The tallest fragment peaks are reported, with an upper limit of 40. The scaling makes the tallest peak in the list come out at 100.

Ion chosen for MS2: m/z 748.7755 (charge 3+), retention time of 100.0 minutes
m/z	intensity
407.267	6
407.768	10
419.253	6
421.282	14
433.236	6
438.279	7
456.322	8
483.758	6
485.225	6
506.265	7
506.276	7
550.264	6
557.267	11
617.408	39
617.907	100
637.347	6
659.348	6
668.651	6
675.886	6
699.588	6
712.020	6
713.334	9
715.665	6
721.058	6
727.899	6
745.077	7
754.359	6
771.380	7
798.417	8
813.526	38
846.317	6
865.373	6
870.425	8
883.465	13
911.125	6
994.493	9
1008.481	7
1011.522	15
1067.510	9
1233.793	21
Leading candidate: NVLNSQNLQPPIIPLFPVIK (confidence 0.60)
What each peak is:
m/z 407.267: y7++
m/z 421.282: int(PPII)
m/z 456.322: y4
m/z 617.408: y11++
m/z 813.526: y7
m/z 883.465: b8
m/z 994.493: b9-NH3
m/z 1011.522: b9
m/z 1233.793: y11

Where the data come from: The sample derives from Homo sapiens. Sample conditions: material: cerebral cortex; clinical group: Alzheimer disease; extract: sarkosyl-insoluble fraction. Digestion of the proteins employed trypsin. Instrument of acquisition: timsTOF Pro.